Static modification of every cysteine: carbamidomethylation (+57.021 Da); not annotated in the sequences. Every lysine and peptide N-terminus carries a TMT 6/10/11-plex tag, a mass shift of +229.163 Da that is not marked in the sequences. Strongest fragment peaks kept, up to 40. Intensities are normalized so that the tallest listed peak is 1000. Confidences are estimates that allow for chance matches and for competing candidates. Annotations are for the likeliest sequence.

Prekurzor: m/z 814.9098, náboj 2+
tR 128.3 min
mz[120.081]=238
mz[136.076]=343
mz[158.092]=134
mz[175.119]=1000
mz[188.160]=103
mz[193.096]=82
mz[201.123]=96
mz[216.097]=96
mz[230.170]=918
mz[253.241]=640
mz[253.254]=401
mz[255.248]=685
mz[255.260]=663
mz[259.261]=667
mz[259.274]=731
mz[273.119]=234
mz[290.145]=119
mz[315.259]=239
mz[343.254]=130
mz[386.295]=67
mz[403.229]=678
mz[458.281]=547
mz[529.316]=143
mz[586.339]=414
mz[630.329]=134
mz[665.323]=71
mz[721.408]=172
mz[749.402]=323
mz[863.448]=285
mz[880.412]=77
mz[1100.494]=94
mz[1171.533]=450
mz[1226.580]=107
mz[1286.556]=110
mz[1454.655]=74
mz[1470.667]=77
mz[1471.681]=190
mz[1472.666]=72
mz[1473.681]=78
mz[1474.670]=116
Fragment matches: 120.081 [Imm-F] | 136.076 [Imm-Y] | 158.092 [y1-NH3] | 175.119 [y1] | 216.097 [NT internal] | 230.170 [cleaved tag] | 273.119 [y2-NH3] | 290.145 [y2] | 315.259 [a1] | 343.254 [b1] | 403.229 [y3] | 458.281 [b2] | 529.316 [b3] | 586.339 [b4] | 665.323 [y5] | 721.408 [a5] | 749.402 [b5] | 863.448 [b6] | 880.412 [y7] | 1100.494 [y9] | 1171.533 [y10] | 1226.580 [b9] | 1286.556 [y11]
Top candidate: LDAGYNTFDIDR - 0.99
Modified residues: only the fixed ones; Chemical formula: C69[13C]4H110N17[15N]O24; Organism: Mytilus galloprovincialis; Residues the ladder does not order: F8-D9

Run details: The origin of the sample is Mytilus galloprovincialis. The proteins were cleaved with trypsin. Data acquired on LTQ Orbitrap Elite.